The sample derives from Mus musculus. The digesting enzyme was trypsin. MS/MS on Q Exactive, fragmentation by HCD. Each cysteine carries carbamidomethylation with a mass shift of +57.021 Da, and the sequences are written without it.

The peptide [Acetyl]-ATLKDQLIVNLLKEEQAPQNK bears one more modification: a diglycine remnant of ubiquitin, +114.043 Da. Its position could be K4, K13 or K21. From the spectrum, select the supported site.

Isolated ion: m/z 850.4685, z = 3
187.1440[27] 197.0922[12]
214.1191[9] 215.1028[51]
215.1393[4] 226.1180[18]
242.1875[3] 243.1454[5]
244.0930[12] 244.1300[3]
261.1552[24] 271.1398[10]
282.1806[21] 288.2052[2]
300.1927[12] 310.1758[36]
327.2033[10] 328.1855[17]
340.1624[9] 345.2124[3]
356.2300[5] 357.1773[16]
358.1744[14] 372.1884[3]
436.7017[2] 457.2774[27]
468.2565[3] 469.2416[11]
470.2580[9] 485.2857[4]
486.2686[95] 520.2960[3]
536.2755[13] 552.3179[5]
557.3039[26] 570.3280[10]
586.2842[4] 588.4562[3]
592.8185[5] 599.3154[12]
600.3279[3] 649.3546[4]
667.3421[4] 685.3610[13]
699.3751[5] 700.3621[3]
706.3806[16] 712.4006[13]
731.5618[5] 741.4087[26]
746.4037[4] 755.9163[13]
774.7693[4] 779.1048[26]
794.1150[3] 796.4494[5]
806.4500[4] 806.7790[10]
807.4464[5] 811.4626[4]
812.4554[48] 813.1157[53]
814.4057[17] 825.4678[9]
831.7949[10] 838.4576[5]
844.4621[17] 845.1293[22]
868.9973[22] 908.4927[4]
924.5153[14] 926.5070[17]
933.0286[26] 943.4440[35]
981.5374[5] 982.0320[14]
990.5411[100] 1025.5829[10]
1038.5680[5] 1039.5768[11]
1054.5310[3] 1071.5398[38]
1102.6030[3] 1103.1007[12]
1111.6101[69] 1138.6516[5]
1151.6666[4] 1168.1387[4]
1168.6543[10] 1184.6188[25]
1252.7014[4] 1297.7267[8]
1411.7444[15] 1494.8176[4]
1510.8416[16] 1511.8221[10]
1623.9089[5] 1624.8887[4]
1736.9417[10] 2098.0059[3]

The signal assigned to y(17)²⁺ at 990.5411, y(9) at 1071.5398 and y(10) at 1184.6188 is compatible with K4 and not with K13. y(4) at 486.2686, y(17)²⁺ at 990.5411 and y(9) at 1071.5398: consistent with K4, not with K21. K4 is the site: [Acetyl]-ATLK[GG]DQLIVNLLKEEQAPQNK.

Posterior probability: 99%
Peaks accounted for:
- y(2), 261.1552
- y(4), 486.2686
- y(5), 557.3039
- y(7), 814.4057
- y(8), 943.4440
- y(9), 1071.5398
- y(9)²⁺, 536.2755
- y(10), 1184.6188
- y(10)²⁺, 592.8185
- y(11), 1297.7267
- y(11)²⁺, 649.3546
- y(12), 1411.7444
- y(12)²⁺, 706.3806
- y(13), 1510.8416
- y(13)²⁺, 755.9163
- y(14), 1623.9089
- y(14)²⁺, 812.4554
- y(15)²⁺, 868.9973
- y(17)²⁺, 990.5411
- y(18)²⁺, 1111.6101
- y(18)³⁺, 741.4087
- y(19)²⁺, 1168.1387
- y(19)³⁺, 779.1048
- b(2), 215.1028
- b(3), 328.1855
- b(4), 570.3280
- b(5), 685.3610
- b(7), 926.5070
- b(8), 1039.5768
- b(8)²⁺, 520.2960
- b(9), 1138.6516
- b(10), 1252.7014
- b(15)²⁺, 933.0286
- y(2)-H2O, 243.1454
- y(2)-NH3, 244.1300
- y(3)-NH3, 372.1884
- y(4)-H2O, 468.2565
- y(4)-NH3, 469.2416
- y(9)-NH3, 1054.5310
- y(17)-H2O²⁺, 981.5374
- y(17)-NH3²⁺, 982.0320
- y(18)-H2O²⁺, 1102.6030
- y(18)-NH3²⁺, 1103.1007
- b(2)-H2O, 197.0922
- b(3)-H2O, 310.1758
- b(4)-H2O, 552.3179
- b(5)-H2O, 667.3421
- b(7)-H2O, 908.4927
- b(15)-NH3²⁺, 924.5153
- a(3), 300.1927
- p-H2O³⁺, 844.4621
- TL-CO internal, 187.1440
- VN internal, 214.1191
- TL internal, 215.1393
- PQ internal, 226.1180
- LK internal, 242.1875
- DQ internal, 244.0930
- IVN internal, 327.2033
- PQN internal, 340.1624
- LK[GG] internal, 356.2300
- DQL internal, 357.1773
- K[GG]D internal, 358.1744
- TLK[GG] internal, 457.2774
- DQLI internal, 470.2580
- LK[GG]DQ internal, 599.3154